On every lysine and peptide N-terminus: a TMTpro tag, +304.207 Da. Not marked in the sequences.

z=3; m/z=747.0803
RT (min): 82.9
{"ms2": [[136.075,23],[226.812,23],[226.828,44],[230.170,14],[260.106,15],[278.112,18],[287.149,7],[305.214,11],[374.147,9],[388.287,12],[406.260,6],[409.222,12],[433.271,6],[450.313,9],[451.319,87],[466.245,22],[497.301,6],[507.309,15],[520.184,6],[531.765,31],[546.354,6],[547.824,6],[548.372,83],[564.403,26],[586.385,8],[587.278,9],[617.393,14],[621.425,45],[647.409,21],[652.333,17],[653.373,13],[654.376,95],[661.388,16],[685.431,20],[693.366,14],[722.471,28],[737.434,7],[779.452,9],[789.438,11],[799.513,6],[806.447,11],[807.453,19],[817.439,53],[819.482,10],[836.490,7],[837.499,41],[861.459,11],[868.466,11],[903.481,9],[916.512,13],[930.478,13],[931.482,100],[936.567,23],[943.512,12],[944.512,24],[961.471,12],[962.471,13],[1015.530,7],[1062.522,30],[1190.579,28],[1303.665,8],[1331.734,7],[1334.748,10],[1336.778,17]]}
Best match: TTFYNMQLVDTGLK [near certain]
PTMs: only the fixed ones | Chemical formula: C89[13C]14H165N19[15N]4O29S | Monoisotopic mass: 2238.2215 Da | Precursor mass error: -1.1 ppm | Backbone bonds with an ion: 13 of 13 | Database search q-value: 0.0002 | Source protein: Putative CarD-like transcriptional regulator (Bd2320, Q6MKR5) | Protein's organism: Bdellovibrio bacteriovorus | Precursor neutral mass: 2238.219 Da | Order not fixed by the main ion series: none
Annotated peaks: b5 at 931.482, b3 at 654.376, y1 at 451.319, b4 at 817.439, y3 at 621.425, y5 at 837.499, b6 at 1062.522, b7 at 1190.579, y4 at 722.471, y2 at 564.403, y6 at 936.567, Y immonium at 136.075, int. YN at 278.112, int. MQ at 260.106, b2 at 507.309, intact tag at 305.214, y5-H2O at 819.482, a5 at 903.481, int. NMQ at 374.147, b8 at 1303.665, b1 at 406.260

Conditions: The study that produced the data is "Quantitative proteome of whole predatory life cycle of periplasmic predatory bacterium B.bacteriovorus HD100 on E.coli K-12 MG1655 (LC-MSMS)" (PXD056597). The sample was prepared from Bdellovibrio bacteriovorus HD100. Proteins were cut into peptides with trypsin. Acquisition was done on Orbitrap Fusion Lumos.